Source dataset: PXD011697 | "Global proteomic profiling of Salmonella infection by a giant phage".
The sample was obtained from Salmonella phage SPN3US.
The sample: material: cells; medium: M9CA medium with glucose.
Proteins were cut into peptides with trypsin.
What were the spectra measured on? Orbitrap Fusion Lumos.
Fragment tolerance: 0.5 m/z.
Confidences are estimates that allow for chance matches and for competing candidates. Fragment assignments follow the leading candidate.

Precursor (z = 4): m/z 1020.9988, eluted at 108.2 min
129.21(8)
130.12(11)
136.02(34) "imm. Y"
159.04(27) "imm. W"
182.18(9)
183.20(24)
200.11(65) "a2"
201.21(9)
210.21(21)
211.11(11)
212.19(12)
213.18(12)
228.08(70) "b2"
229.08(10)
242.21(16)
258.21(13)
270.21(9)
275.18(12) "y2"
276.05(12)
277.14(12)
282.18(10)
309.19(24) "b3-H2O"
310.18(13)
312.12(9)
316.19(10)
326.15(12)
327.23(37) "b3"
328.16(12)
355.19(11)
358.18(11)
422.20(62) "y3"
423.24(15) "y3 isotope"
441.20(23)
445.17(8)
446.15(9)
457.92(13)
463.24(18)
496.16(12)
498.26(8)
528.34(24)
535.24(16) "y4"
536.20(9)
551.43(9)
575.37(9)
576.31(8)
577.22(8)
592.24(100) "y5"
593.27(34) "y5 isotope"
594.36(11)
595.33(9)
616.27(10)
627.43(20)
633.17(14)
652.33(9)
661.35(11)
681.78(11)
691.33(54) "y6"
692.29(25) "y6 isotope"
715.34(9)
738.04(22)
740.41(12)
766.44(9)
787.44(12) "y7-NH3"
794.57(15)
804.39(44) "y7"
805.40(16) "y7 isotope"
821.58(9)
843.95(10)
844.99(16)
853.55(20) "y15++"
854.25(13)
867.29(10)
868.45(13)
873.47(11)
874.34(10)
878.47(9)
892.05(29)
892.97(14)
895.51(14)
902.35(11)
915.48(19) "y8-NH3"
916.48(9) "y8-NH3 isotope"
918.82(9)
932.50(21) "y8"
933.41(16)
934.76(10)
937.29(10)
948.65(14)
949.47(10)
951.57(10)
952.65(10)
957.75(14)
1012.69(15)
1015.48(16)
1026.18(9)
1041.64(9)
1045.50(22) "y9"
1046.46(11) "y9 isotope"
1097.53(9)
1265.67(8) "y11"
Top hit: QVVPDYEHLKDAYELLWEM[+15.9949]PNNDGYLQLVGIM[+15.9949]QK
Match confidence: probable, 90%
Close rivals: nothing close
Chemical formula: C184H278N44O57S2
Precursor error: +0.3 ppm
Explained intensity: 45%
Backbone bonds with an ion: 12 of 33
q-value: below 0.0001
Residues the ladder does not order: Q1-V2, P4-M19, P20-D23, G24-Y25, Q33-K34